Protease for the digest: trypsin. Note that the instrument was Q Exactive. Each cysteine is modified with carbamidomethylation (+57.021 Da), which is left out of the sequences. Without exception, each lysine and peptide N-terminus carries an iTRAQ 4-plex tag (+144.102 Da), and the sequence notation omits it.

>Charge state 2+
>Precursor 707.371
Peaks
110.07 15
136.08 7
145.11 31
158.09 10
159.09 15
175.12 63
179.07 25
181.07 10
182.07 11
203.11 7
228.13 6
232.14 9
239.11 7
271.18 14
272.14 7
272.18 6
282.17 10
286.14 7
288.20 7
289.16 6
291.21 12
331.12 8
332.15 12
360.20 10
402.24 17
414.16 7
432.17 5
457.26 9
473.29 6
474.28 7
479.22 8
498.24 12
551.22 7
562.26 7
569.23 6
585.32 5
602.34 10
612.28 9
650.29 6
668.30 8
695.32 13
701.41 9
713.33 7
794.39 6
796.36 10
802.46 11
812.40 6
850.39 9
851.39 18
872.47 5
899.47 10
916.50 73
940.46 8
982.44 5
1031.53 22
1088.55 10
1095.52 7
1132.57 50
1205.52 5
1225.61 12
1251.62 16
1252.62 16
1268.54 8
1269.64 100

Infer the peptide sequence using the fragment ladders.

Taking the precursor at m/z 707.371 with its charge of 2+, we get a neutral mass of 1412.727 Da.

Here is the y series, read from the C-terminus and starting from water plus a proton (19.018):
y1 175.12: +156.10 = R
y2 288.20: +113.08 = L/I
y3 474.28: +186.08 = W
y4 602.34: +128.06 = Q
y5 701.41: +99.07 = V
y6 802.46: +101.05 = T
y7 916.50: +114.04 = N
y8 1031.53: +115.03 = D
y9 1132.57: +101.04 = T
Beyond the last y ion, up to the whole peptide (MH+): 281.16 = H with the terminal +144.10

In the b series, reading runs from the N-terminus and begins at a proton (1.007):
b1 282.17: +281.16 = H with the terminal +144.10
b3 498.24: +216.07 = possibly D + T, or E + S
b4 612.28: +114.04 = N
b5 713.33: +101.05 = T
b6 812.40: +99.07 = V
b7 940.46: +128.06 = Q
Gap from the last b ion to MH+ - H2O: 455.26 = unidentified residues

Matched peptide: HTDNTVQWLR. Calculated mass: 1412.728 Da. The masses do not tell L from I, so that choice is not read from the ladders.

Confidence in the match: 99%
Explained peaks: imm H 110.07; whole tag 145.11; y1-NH3 158.09; imm W 159.09; y1 175.12; int VQ 228.13; y2-NH3 271.18; b1 282.17; y2 288.20; int TDN 331.12; int TDNT 432.17; y3-NH3 457.26; y3 474.28; b3 498.24; y4-NH3 585.32; y4 602.34; b4 612.28; b5-H2O 695.32; y5 701.41; b5 713.33; b6-H2O 794.39; y6 802.46; b6 812.40; y7-NH3 899.47; y7 916.50; b7 940.46; y8 1031.53; y9 1132.57